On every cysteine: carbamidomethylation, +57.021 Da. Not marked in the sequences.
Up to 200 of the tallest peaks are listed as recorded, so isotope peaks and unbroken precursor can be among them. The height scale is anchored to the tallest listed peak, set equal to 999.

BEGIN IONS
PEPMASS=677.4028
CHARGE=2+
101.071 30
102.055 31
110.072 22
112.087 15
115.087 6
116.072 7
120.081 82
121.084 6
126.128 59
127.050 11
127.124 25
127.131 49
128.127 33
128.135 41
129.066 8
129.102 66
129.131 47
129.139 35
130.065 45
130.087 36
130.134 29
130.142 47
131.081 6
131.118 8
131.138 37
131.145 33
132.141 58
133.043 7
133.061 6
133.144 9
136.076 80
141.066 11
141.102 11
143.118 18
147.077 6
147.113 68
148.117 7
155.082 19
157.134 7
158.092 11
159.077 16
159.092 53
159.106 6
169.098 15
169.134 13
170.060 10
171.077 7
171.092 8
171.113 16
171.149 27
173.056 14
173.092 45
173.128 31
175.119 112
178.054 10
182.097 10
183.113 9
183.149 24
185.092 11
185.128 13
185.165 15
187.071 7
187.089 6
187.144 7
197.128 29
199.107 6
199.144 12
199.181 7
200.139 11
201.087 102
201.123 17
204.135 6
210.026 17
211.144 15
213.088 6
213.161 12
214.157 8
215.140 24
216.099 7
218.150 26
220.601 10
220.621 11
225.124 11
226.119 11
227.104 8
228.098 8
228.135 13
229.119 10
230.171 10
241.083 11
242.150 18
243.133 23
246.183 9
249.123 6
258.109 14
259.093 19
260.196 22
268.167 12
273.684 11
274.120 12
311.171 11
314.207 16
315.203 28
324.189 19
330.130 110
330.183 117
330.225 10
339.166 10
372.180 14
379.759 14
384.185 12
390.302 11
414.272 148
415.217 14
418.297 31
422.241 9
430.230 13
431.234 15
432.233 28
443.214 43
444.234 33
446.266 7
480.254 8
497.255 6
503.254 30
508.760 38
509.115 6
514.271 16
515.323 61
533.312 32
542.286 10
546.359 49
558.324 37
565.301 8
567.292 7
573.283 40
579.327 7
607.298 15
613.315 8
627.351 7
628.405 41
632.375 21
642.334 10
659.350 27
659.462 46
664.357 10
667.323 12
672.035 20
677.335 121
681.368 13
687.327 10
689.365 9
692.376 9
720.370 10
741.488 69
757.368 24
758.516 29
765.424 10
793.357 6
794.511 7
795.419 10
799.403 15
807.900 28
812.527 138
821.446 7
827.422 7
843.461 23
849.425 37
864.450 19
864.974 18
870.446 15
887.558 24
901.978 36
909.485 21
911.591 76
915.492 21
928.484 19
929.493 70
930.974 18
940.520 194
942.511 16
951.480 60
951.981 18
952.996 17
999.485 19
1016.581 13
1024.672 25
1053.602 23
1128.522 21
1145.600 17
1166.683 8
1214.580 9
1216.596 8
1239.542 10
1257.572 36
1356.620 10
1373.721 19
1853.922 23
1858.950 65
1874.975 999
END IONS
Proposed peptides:
#1 AEELVALLTPVAK - 0.99
PTMs: none | Calculated mass: 1352.7915 Da | Precursor mass error: -0.3 ppm | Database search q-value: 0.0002 | Order taken from the database: A1-E2, P10-V11
Annotation:
* 102.055 = Imm-E
* 129.102 = y1-H2O
* 130.087 = y1-NH3
* 147.113 = y1
* 148.117 = y1 13C
* 173.092 = a2
* 200.139 = y2-H2O
* 201.087 = b2
* 201.123 = y2-NH3
* 218.150 = y2
* 268.167 = internal PVA
* 330.130 = b3
* 372.180 = internal EEL
* 414.272 = y4
* 415.217 = a4
* 443.214 = b4
* 515.323 = y5
* 542.286 = b5
* 613.315 = b6
* 628.405 = y6
* 741.488 = y7
* 794.511 = y8-H2O
* 812.527 = y8
* 911.591 = y9
* 1024.672 = y10

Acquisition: Enzyme: trypsin. Where isotope peaks gave a fragment's charge, it was converted to its singly charged m/z.